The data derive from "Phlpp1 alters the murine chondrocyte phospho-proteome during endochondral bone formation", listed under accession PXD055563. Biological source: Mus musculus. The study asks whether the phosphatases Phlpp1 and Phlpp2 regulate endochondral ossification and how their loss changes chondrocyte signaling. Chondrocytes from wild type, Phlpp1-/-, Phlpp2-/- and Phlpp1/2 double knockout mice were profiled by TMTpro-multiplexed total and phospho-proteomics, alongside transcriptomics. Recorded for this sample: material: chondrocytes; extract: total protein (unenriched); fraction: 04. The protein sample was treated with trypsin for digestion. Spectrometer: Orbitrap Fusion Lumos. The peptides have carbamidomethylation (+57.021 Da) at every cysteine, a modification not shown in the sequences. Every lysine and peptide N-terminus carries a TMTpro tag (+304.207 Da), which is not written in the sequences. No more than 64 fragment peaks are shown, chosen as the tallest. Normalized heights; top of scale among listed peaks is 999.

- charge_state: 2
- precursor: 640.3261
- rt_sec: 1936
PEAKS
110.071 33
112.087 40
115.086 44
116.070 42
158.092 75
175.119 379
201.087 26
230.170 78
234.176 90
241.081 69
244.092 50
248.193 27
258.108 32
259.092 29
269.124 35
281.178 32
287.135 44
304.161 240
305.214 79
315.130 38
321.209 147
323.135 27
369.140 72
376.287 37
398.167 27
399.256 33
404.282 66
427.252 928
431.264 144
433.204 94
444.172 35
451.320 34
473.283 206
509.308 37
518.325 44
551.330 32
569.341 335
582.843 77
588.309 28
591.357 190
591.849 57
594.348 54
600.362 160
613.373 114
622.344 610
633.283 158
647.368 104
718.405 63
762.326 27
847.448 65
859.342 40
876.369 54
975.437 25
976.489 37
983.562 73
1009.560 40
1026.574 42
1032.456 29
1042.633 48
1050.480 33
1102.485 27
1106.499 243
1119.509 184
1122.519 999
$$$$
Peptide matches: {"VNEAEEER": 0.99}
Elemental formula: C46[13C]7H87N13[15N]2O21
Theoretical neutral mass: 1278.6376 Da
Precursor mass error: -0.0 ppm
Intensity explained: 23%
Bonds covered: 7 of 7
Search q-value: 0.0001
Order taken from the database: none
Matched peaks: {"112.087": "immonium R-NH3", "158.092": "y1-NH3", "175.119": "y1", "287.135": "y2-NH3", "304.161": "y2", "305.214": "cleaved tag", "315.130": "internal NEA", "376.287": "a1", "404.282": "b1", "433.204": "y3", "444.172": "internal NEAE", "518.325": "b2", "633.283": "y5", "647.368": "b3", "718.405": "b4", "762.326": "y6", "847.448": "b5", "859.342": "y7-NH3", "876.369": "y7", "976.489": "b6"}